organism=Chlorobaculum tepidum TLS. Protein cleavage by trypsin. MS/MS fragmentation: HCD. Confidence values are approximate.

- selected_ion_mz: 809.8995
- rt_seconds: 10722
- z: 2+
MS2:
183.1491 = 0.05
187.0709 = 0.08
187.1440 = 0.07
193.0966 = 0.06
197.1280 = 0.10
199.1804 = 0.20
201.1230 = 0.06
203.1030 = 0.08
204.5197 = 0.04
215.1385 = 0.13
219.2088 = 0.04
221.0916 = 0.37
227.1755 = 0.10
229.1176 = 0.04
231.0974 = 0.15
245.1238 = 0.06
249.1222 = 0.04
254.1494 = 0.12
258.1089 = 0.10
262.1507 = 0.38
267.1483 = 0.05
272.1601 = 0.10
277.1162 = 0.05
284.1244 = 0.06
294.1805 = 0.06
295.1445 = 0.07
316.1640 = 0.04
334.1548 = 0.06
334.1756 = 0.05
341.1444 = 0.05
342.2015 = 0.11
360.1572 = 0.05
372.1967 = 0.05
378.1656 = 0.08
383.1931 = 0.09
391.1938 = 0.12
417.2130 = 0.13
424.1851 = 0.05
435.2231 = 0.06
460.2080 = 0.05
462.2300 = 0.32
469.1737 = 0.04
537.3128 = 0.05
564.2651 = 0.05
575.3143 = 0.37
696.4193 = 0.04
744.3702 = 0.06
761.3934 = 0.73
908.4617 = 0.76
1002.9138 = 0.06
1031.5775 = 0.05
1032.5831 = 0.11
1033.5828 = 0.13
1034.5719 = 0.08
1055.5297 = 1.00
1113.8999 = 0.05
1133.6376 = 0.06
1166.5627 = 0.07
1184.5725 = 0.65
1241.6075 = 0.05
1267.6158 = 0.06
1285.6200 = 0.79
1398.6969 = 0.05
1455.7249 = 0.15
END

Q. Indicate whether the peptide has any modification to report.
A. Nope.

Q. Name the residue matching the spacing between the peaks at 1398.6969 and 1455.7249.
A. Observed 57.0280, residue mass 57.0215, matched to glycine (G).

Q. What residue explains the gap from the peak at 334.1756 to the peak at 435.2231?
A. gap=101.0475; residue=threonine (T); residue mass=101.0477

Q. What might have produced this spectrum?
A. YGLTEFFWLAESR [99%]

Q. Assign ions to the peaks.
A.
mz,ion
262.1507,y2
391.1938,y3
462.2300,y4
575.3143,y5
761.3934,y6
908.4617,y7
1055.5297,y8
1184.5725,y9
1285.6200,y10
1398.6969,y11
1455.7249,y12
221.0916,b2
334.1756,b3
435.2231,b4
564.2651,b5
245.1238,y2-17
744.3702,y6-17
372.1967,y6-18(2+)
1166.5627,y9-18
1267.6158,y10-18
316.1640,b3-18
417.2130,b4-18
193.0966,a2
187.1440,internal LT-28
197.1280,internal LT-18
203.1030,internal TE-28
215.1385,internal LT
231.0974,internal TE
249.1222,internal EF-28
254.1494,internal GLT-18
267.1483,internal FF-28
272.1601,internal GLT
277.1162,internal EF
295.1445,internal FF
334.1548,internal FW
360.1572,internal TEF-18
378.1656,internal TEF
424.1851,internal EFF

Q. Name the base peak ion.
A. m/z 1055.5297 is assigned as y8, that is, the last 8 residues (FFWLAESR), charge 1+.

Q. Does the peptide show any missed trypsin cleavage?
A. None were missed.